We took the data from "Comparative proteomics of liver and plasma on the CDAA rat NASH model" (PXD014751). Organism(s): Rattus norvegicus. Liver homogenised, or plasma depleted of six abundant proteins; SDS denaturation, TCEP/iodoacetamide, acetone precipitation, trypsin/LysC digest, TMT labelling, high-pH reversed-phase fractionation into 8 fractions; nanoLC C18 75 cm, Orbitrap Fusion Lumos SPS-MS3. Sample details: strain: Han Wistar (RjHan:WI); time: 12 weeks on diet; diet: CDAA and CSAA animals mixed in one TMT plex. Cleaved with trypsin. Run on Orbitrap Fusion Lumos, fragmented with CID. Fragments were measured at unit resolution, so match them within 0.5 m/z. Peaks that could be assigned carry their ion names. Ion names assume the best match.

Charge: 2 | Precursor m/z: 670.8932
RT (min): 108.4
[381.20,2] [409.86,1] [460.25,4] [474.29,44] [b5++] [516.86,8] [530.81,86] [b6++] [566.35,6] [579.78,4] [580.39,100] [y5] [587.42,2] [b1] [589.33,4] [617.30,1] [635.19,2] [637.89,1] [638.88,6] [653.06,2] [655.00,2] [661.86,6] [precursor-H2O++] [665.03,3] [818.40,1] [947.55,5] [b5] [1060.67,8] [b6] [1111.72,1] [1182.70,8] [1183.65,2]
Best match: (tmt)-K(tmt)SSGEIVY (confident)
Modifications: a TMT 6/10/11-plex tag on the N-terminus and a TMT 6/10/11-plex tag on K1
Molecular formula: C55[13C]8H103N11[15N]2O18
Calculated monoisotopic mass: 1339.7753 Da
Precursor error: -2.6 ppm
Share of listed intensity explained: 81%
Measured neutral mass: 1339.772 Da
Termini: one end was not made by the enzyme
Residues whose order the peaks leave open: G4-E5, V7-Y8